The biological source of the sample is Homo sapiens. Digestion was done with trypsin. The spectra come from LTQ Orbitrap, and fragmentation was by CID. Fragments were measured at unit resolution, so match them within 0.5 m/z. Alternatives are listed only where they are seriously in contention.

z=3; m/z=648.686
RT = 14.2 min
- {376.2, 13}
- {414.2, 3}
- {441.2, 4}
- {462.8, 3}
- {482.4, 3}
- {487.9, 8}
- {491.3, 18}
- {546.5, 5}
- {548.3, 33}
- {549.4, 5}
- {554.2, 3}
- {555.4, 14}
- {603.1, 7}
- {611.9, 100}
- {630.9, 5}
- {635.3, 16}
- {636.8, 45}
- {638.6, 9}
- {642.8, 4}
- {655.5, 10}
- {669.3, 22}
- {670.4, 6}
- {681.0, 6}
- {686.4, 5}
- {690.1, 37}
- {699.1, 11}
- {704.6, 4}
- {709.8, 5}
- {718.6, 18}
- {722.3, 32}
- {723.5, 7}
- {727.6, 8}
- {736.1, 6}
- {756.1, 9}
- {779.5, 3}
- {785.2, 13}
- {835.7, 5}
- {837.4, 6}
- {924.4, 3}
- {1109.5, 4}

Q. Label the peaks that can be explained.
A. 376.2 = y(1), 491.3 = y(2), 548.3 = y(3), 635.3 = y(4), 722.3 = y(5), 554.2 = y(9)^2, 638.6 = y(11)^2, 414.2 = b(2), 669.3 = b(5), 837.4 = b(7), 924.4 = b(8), 462.8 = b(8)^2, 1109.5 = b(10), 555.4 = b(10)^2, 611.9 = b(11)^2, 655.5 = b(12)^2, 699.1 = b(13)^2, 727.6 = b(14)^2, 785.2 = b(15)^2, 690.1 = b(13)-H2O^2, 718.6 = b(14)-H2O^2, 549.4 = y(3) isotope, 670.4 = b(5) isotope, 723.5 = y(5) isotope

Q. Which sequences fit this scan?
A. {"(+229.16)-PSGPTPASGQLSSGDK(+229.16)": 0.99}

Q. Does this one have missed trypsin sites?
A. Zero.